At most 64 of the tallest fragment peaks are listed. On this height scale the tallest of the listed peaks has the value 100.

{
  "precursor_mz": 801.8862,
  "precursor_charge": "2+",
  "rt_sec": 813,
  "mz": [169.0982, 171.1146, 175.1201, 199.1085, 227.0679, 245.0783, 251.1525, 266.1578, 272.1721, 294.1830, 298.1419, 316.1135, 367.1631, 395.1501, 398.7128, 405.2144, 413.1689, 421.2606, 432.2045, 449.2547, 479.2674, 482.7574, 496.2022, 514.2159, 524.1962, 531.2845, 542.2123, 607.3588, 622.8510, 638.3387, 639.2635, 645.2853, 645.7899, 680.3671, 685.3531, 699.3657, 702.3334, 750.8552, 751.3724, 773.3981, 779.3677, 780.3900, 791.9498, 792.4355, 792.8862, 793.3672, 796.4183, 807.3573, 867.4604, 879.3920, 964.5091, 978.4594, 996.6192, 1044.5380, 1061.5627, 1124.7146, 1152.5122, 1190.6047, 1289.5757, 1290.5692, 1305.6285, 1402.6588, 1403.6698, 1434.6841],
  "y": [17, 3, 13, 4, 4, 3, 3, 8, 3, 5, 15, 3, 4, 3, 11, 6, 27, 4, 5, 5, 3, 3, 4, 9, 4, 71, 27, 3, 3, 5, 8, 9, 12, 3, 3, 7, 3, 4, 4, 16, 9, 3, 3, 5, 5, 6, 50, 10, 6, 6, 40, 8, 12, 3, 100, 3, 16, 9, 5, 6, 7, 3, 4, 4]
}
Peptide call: PAEDEPPAPPAVC[Carbamidomethyl]PR
Reliability: almost certain
PTMs: carbamidomethylation on C13
Formula: C69H107N19O23S
Monoisotopic mass: 1601.7508 Da
Error: +4.4 ppm
Cleavages seen: 11 of 14
Protein match: Immediate early response gene 5 protein (IER5, Q5VY09)
Location: 203-217
Peak identities:
m/z 1061.5627: y10
m/z 531.2845: y10^2+
m/z 796.4183: y7
m/z 964.5091: y9
m/z 542.2123: b5
m/z 413.1689: b4
m/z 169.0982: b2
m/z 298.1419: b3
m/z 175.1201: y1
m/z 398.7128: y7^2+
m/z 807.3573: b8
m/z 514.2159: a5
m/z 1190.6047: y11
m/z 639.2635: b6
m/z 699.3657: y6
m/z 1305.6285: y12
m/z 793.3672: precursor-NH3^2+
m/z 867.4604: y8
m/z 432.2045: y3
m/z 792.8862: precursor-H2O^2+
m/z 1434.6841: y13
m/z 227.0679: int. ED-H2O
m/z 171.1146: int. AV
m/z 272.1721: y2
m/z 245.0783: int. ED
m/z 1044.5380: y10-NH3
m/z 482.7574: y9^2+
m/z 316.1135: int. AED

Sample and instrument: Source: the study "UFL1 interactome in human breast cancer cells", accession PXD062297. Organism: Homo sapiens. Sample conditions: strain: MDA-MB-231; material: cells; genotype: stable expression of Flag-UFL1; treatment: MG132; anti-Flag pull-down of Flag-UFL1; time: 6 h MG132; extract: anti-Flag immunoprecipitate, in-gel tryptic digest. For digestion, trypsin was used. Measured on Q Exactive (HCD).